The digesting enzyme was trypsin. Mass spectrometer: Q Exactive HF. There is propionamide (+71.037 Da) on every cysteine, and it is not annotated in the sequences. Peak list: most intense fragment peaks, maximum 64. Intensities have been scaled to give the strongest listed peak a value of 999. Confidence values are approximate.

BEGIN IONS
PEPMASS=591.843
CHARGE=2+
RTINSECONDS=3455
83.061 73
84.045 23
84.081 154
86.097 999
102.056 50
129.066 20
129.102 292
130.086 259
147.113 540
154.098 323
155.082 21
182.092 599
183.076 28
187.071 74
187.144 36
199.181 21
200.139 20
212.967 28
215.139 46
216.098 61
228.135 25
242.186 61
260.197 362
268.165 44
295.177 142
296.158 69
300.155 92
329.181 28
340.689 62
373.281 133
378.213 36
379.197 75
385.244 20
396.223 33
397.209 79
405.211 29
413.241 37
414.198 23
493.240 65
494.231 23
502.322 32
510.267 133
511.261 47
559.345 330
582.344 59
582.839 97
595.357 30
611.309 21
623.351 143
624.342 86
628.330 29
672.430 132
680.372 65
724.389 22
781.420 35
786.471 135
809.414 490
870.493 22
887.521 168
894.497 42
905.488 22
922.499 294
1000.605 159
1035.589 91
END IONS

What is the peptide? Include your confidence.
[-17.0265]-QALTNIGEILK - 90%

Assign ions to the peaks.
immonium L/I 86.097
y1 147.113
y2 260.197
y5 559.345
y1-H2O 129.102
y1-NH3 130.086
y8 887.521
y9 1000.605
immonium K-NH3 84.081
y7 786.471
y3 373.281
y6 672.430
prec-H2O++ 582.839
int IGE 300.155
b6 624.342
b4 397.209
b4-H2O 379.197
int GE 187.071
b3 296.158
b5-H2O 493.240
int TN 216.098
y2-H2O 242.186
immonium E 102.056
int LT 215.139
a3 268.165
int IGEI 413.241
int LT-CO 187.144
y4 502.322
b2 183.076
int LTN 329.181
int NI 228.135
int NIGE 414.198
a1 84.045
y8-NH3 870.493
a2 155.082
int NI-CO 200.139